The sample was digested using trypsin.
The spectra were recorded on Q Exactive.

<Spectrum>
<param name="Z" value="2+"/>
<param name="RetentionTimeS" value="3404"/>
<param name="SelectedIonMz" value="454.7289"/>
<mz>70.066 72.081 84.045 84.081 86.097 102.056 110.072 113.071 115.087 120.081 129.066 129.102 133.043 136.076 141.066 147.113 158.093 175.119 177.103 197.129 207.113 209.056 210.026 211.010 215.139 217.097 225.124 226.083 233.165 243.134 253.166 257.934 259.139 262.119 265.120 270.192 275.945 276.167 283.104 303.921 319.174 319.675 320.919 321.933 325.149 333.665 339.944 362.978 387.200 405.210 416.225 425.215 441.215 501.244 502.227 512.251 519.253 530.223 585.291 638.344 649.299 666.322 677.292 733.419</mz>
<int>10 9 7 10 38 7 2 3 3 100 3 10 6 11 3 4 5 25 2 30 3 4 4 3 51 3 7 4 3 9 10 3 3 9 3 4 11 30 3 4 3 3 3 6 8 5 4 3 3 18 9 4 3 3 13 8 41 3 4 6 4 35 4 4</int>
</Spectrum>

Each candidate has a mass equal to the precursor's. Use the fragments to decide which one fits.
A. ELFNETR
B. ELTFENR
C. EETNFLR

A, that is, ELFNETR.

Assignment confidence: secure
Matched peaks:
- 175.119: y1
- 276.167: y2
- 405.210: y3
- 519.253: y4
- 666.322: y5
- 333.665: y5^2+
- 243.134: b2
- 158.093: y1-17
- 259.139: y2-17
- 387.200: y3-18
- 501.244: y4-18
- 502.227: y4-17
- 649.299: y5-17
- 325.149: y5-17^2+
- 225.124: b2-18
- 102.056: a1
- 215.139: a2
- 262.119: int(FN)
- 84.045: immonium E-18
- 86.097: immonium L/I
- 120.081: immonium F